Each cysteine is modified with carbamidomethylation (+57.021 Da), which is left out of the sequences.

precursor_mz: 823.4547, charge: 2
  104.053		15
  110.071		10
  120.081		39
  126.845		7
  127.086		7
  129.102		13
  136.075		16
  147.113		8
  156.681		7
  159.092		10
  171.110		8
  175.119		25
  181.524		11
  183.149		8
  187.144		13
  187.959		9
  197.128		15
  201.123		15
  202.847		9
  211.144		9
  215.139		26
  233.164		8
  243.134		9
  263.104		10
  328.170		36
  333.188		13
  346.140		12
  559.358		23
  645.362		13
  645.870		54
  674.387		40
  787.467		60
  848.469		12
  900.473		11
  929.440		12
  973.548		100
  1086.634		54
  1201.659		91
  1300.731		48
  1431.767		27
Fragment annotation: 104.053 is Imm-M, 159.092 is Imm-W, 175.119 is y1, 187.144 is a2, 197.128 is b2-H2O, 215.139 is b2, 328.170 is b3-H2O, 333.188 is y3, 559.358 is y5, 674.387 is y6, 787.467 is y7, 973.548 is y8, 1086.634 is y9, 1201.659 is y10, 1300.731 is y11, 1431.767 is y12
Assignment: LTMVDLWLDLLTGR
Confidence: 99%
Modifications: none; Calculated monoisotopic mass: 1644.8909 Da; Cleavages seen: 10 of 13; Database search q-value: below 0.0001; Taxon: Toxoplasma gondii; Order not fixed by the main ion series: L1-T2, T12-G13

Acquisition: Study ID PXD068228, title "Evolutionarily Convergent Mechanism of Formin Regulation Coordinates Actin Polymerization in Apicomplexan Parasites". The sample was taken from Toxoplasma gondii ME49. Recorded for this sample: strain: ME49; extract: in-gel tryptic digest. Enzymatic digestion was performed using trypsin. Recorded on Orbitrap Eclipse.